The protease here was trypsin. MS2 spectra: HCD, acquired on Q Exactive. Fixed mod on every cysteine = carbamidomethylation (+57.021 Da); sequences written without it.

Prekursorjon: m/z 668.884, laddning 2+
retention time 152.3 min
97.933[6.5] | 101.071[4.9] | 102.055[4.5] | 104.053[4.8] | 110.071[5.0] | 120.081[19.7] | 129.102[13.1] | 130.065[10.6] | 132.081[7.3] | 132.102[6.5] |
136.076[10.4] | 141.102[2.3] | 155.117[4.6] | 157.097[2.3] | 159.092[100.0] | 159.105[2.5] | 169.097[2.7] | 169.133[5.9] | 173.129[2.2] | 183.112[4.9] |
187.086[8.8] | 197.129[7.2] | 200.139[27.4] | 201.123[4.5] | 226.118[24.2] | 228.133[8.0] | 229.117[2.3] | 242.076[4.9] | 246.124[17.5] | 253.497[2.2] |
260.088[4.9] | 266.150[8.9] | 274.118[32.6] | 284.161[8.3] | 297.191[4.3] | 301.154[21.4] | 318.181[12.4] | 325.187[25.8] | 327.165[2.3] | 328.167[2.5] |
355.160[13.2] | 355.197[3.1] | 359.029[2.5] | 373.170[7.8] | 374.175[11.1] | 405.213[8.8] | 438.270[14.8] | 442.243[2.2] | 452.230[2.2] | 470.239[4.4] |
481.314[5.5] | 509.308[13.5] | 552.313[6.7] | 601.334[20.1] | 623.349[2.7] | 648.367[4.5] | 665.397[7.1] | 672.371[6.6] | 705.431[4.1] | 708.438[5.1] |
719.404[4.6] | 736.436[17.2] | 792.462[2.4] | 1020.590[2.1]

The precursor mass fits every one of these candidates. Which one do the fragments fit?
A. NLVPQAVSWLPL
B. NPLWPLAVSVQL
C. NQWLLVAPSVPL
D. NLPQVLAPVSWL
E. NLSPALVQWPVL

D

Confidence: firm
Labelled peaks: 159.092 is Imm-W | 274.118 is int(SW) | 200.139 is a2 | 325.187 is b3 | 226.118 is int(PQ) | 601.334 is y5 | 246.124 is int(SW-CO) | 736.436 is b7 | 438.270 is int(LPQV) | 509.308 is int(PQVLA) | 318.181 is y2 | 266.150 is int(PVS-H2O) | 405.213 is y3 | 284.161 is int(PVS) | 228.133 is b2 | 197.129 is int(PV) | 665.397 is b6 | 552.313 is b5 | 672.371 is y6 | 132.102 is y1 | 169.133 is int(PV-CO) | 708.438 is a7 | 101.071 is Imm-Q | 719.404 is b7-NH3 | 648.367 is b6-NH3 | 470.239 is int(PVSW) | 297.191 is a3 | 355.197 is int(APVS) | 169.097 is int(AP) | 141.102 is int(AP-CO)